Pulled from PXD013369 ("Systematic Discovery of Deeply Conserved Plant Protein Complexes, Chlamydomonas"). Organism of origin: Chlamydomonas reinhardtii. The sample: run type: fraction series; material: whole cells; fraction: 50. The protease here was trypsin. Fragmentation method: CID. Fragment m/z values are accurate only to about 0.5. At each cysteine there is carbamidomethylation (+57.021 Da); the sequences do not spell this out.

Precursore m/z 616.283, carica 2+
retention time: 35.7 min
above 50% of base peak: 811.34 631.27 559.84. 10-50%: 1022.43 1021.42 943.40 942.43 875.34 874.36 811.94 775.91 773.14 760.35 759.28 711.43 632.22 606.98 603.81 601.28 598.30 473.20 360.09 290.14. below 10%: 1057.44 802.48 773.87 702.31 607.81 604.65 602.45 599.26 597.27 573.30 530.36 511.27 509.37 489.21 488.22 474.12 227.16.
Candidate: LPFDGAPEDDR
How sure: high, 99%
Formula: C53H78N14O20
Explained intensity: 63%
Bonds covered: 8 of 10
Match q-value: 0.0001
Protein: anthranilate synthase (CHLRE_06g306601v5, A0A2K3DRC8)
Organism: Chlamydomonas reinhardtii
Residues the ladder does not order: P7-D9
Marked peaks: y2 at 290.14, b4 at 473.20, b4 M+1 at 474.12, y9++ at 511.27, b5 at 530.36, y10++ at 559.84, a6 at 573.30, b6 at 601.28, b6 M+1 at 602.45, y5 at 631.27, y5 M+1 at 632.22, y6 at 702.31, y7 at 759.28, y7 M+1 at 760.35, y8 at 874.36, y8 M+1 at 875.34, b9 at 942.43, b9 M+1 at 943.40, y9 at 1021.42, y9 M+1 at 1022.43, b10 at 1057.44